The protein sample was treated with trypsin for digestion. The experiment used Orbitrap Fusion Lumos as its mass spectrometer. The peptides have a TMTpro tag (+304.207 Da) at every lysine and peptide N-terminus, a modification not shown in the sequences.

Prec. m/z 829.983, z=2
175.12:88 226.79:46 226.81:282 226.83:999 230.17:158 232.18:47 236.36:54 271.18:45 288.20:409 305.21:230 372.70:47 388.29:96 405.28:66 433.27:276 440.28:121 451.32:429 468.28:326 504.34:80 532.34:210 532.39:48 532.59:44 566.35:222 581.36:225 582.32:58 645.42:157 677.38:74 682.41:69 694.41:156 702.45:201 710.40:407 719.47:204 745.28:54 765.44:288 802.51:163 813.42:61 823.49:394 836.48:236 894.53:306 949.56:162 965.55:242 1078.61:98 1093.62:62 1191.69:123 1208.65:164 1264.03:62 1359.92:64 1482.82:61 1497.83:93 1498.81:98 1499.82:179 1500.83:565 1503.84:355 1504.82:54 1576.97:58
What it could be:
- YLELAAQDK - secure, 99%
Calculated mass: 1657.9536 Da
Matched intensity: 44%
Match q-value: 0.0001
Measured neutral mass: 1657.951 Da
Stretches of unproven order: none
Fragment ions: 451.32 -> y1, 710.40 -> b3, 823.49 -> b4, 468.28 -> b1, 894.53 -> b5, 765.44 -> y4, 965.55 -> b6, 836.48 -> y5, 305.21 -> tag ion, 581.36 -> b2, 566.35 -> y2, 1208.65 -> b8, 949.56 -> y6, 694.41 -> y3, 1191.69 -> y8, 440.28 -> a1, 1078.61 -> y7, 677.38 -> y3-17, 682.41 -> a3, 1093.62 -> b7